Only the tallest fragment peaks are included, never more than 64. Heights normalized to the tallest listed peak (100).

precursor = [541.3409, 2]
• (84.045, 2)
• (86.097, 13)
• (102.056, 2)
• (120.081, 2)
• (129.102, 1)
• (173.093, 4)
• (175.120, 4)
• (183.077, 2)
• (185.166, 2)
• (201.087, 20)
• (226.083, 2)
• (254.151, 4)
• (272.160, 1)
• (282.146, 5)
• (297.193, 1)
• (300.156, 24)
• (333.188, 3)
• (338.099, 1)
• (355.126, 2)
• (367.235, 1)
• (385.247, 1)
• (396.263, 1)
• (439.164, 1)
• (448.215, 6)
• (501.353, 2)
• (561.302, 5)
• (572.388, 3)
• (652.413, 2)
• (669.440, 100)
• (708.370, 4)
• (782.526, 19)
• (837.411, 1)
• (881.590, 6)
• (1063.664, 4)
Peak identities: 669.44 = y(6); 300.16 = b(3); 201.09 = b(2); 782.53 = y(7); 86.10 = imm. L/I; 881.59 = y(8); 282.15 = b(3)-H2O; 173.09 = a(2); 175.12 = y(1); 572.39 = y(5); 102.06 = a(1); 183.08 = b(2)-H2O; 652.41 = y(6)-NH3; 84.05 = imm. E-H2O; 501.35 = y(4); 297.19 = internal-PAK; 272.16 = a(3); 396.26 = internal-PAKV
Proposed peptide: EAVIPAKVVR
Probability correct: 99%
Theoretical neutral mass: 1080.6655 Da | Precursor mass error: +1.6 ppm | Intensity explained: 83% | Bond coverage: 6 of 9 | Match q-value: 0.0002 | Measured neutral mass: 1080.667 Da | Order not fixed by the main ion series: E1-A2, K7-V9
Probable second peptide in the scan: ENEFIDASR, charge 2, m/z 540.75; its peaks: 333.19 = y(3); 448.22 = y(4); 561.30 = y(5); 708.37 = y(6); 837.41 = y(7)

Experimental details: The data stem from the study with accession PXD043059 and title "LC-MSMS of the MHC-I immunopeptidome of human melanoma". Sample origin: Homo sapiens. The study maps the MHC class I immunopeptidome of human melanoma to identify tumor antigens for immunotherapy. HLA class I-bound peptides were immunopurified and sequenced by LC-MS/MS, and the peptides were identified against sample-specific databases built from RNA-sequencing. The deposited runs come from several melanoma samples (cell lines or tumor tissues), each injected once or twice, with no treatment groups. Recorded for this sample: extract: MHC class I immunoprecipitated peptides. No protease step here; the peptides were measured undigested. Spectra from orbitrap.